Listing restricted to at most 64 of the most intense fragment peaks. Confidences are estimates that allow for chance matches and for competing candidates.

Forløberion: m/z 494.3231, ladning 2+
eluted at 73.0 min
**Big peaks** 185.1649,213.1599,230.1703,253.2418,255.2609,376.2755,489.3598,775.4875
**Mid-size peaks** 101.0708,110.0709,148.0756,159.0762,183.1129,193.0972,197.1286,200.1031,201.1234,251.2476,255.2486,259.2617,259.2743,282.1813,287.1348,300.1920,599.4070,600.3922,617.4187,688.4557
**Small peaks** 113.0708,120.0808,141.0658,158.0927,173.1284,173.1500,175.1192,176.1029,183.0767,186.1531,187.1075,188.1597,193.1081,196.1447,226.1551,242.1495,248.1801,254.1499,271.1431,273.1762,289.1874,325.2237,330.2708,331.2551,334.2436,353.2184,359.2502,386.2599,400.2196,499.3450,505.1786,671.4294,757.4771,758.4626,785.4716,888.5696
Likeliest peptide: VLSAQIK(+229.16)
Assignment confidence: 99%
Monoisotopic mass: 986.6327 Da; Bonds covered: 6 of 6; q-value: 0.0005
Marked peaks:
ion	m/z
y(1)	376.2755
y(2)	489.3598
y(3)	617.4187
y(4)	688.4557
y(5)	775.4875
y(6)	888.5696
b(2)	213.1599
b(3)	300.1920
y(1)-NH3	359.2502
y(3)-H2O	599.4070
y(3)-NH3	600.3922
y(4)-NH3	671.4294
y(5)-H2O	757.4771
y(5)-NH3	758.4626
b(3)-H2O	282.1813
b(4)-H2O	353.2184
a(2)	185.1649
internal-SA-H2O	141.0658
internal-SA	159.0762
internal-LS-CO	173.1284
internal-LS-H2O	183.1129
internal-AQ	200.1031
internal-LS	201.1234
internal-QI	242.1495
internal-SAQ	287.1348
internal-LSAQ	400.2196
imm Q	101.0708
tag ion	230.1703

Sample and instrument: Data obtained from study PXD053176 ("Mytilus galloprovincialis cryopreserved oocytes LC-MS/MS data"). Origin (species): Mytilus galloprovincialis. Experimental condition: material: oocytes; multiplexed conditions: seawater control, DMSO 1.5 M, ethylene glycol 1.5 M, each cryoprotectant with flash freezing or monitored slow freezing; fraction: 3. Enzyme: trypsin. Which instrument? LTQ Orbitrap Elite.